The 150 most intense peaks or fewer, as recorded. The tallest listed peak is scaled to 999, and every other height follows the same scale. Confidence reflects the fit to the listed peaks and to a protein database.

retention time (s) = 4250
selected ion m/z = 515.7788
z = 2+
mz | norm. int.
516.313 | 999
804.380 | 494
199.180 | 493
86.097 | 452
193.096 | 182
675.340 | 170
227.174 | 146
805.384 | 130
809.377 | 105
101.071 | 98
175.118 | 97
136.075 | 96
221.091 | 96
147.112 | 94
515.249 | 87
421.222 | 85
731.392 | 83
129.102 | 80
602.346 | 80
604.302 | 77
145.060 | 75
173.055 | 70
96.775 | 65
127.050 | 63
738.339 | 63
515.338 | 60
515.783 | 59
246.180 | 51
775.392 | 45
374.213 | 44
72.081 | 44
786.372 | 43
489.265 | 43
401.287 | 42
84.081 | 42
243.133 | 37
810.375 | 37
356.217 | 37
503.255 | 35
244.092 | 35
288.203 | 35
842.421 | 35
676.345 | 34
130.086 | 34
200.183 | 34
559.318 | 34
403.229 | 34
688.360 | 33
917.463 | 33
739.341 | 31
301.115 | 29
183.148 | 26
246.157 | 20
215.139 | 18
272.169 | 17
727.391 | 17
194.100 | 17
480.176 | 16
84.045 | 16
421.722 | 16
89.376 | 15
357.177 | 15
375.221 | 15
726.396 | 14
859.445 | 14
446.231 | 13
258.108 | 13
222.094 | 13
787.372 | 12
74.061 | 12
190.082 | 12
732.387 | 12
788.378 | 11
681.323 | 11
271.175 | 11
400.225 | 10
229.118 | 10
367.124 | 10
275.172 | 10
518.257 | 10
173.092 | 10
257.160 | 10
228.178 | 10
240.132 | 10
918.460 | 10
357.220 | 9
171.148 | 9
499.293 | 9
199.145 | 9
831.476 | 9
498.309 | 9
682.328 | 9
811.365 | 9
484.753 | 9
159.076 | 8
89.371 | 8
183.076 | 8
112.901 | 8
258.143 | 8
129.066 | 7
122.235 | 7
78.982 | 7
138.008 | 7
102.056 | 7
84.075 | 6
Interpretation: LIEATEQAR
Assignment confidence: high
Modified residues: none; Monoisotopic mass: 1029.5455 Da; Cleavages seen: 8 of 8; Observed mass: 1029.543 Da; Stretches of unproven order: none
Fragment ions:
y1	175.12
y2	246.16
y3	374.21
y4	503.26
y5	604.30
y6	675.34
y7	804.38
y8	917.46
b2	227.17
b3	356.22
y7-18	786.37
a2	199.18
int. AT	173.09
int. IE-28	215.14
int. IE	243.13
int. EQ	258.11
imm. T	74.06
imm. E-18	84.05
imm. L/I	86.10
imm. Q	101.07
imm. E	102.06
a2 13C	200.18
b2 13C	228.18
b3 13C	357.22
y6 13C	676.35
y7-18 13C	787.37
y7-18 13C2	788.38
y7 13C	805.38
y8 13C	918.46
Probably mixed in: GDQELNEVK, 2+, precursor 516.25. Ions: y1 147.11, b2 173.06, y2 246.18, b3 301.12, y3 375.22, y4 489.27, y5 602.35, y6 731.39, y7 859.45

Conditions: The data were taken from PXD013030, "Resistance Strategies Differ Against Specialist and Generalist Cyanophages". Recorded for this sample: organism: Synechococcus; treatment: cyanophage infection. The protease here was trypsin. MS instrument: Q Exactive | fragmentation: HCD.